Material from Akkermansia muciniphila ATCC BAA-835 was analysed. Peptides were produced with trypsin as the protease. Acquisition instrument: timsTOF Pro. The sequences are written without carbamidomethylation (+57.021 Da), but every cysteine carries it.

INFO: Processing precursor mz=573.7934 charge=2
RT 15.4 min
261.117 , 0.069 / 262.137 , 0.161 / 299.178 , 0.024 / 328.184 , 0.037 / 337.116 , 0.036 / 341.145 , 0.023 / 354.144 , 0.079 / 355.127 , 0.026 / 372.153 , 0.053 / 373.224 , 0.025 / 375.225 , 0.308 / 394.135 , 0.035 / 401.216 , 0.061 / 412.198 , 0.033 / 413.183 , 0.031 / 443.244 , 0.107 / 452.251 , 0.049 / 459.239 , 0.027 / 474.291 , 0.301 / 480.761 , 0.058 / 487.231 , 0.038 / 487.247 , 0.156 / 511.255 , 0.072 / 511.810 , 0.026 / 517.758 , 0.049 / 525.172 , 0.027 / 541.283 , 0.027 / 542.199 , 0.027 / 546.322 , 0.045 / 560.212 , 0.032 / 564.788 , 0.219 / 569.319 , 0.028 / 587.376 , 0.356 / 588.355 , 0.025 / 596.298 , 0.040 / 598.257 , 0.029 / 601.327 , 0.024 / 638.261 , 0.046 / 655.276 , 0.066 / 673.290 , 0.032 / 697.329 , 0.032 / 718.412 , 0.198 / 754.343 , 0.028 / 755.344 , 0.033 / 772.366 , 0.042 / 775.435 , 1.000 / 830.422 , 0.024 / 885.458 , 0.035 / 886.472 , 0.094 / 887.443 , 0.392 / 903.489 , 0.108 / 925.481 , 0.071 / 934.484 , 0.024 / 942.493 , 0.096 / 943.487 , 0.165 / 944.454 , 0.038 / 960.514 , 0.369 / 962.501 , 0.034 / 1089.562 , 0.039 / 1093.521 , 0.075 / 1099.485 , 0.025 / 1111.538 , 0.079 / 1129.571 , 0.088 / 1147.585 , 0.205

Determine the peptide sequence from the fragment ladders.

The uncharged mass of the precursor at m/z 573.7934 (2+) is 1145.572 Da.

y series, read from the C-terminus, beginning at water plus a proton (19.018):
y2 262.137: +243.119 = a gap that could be D + K, or G + W, or R + S
y3 375.225: +113.088 = L/I
y4 474.291: +99.066 = V
y5 587.376: +113.085 = L/I
y6 718.412: +131.036 = M
y7 775.435: +57.023 = G
y8 903.489: +128.054 = Q
y9 960.514: +57.025 = G
y10 1089.562: +129.048 = E
The whole peptide (MH+) lies 57.02 above the last y ion, matching G

Reading from the N-terminal end, the b series starts at a proton (1.007):
b(n) 372.153: +371.146 = an unresolved gap
b(n) 560.212: +188.059 = a gap that could be G + M
b(n) 673.290: +113.078 = L/I
b(n) 772.366: +99.076 = V
b(n) 885.458: +113.092 = L/I
Spacing between the final b ion and MH+ minus water: 243.11 = a gap that could be D + K, or G + W

Sequence with mass gaps: GEGQGMLVL<gap 243.119>. L = Leu or Ile.

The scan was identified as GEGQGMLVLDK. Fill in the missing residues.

DK weighs 243.122, for the gap of 243.119.
Whole peptide: calculated 1145.575 Da, measured 1145.572.

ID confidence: 0.99
Assignments: 262.137 is y2; 328.184 is internal VLD; 354.144 is b4-H2O; 355.127 is b4-NH3; 372.153 is b4; 375.225 is y3; 443.244 is y8-H2O(2+); 452.251 is y8(2+); 474.291 is y4; 480.761 is y9(2+); 542.199 is b6-H2O; 560.212 is b6; 564.788 is p-H2O(2+); 587.376 is y5; 655.276 is b7-H2O; 673.290 is b7; 718.412 is y6; 754.343 is b8-H2O; 755.344 is b8-NH3; 772.366 is b8; 775.435 is y7; 885.458 is b9; 886.472 is y8-NH3; 903.489 is y8; 942.493 is y9-H2O; 943.487 is y9-NH3; 960.514 is y9; 1089.562 is y10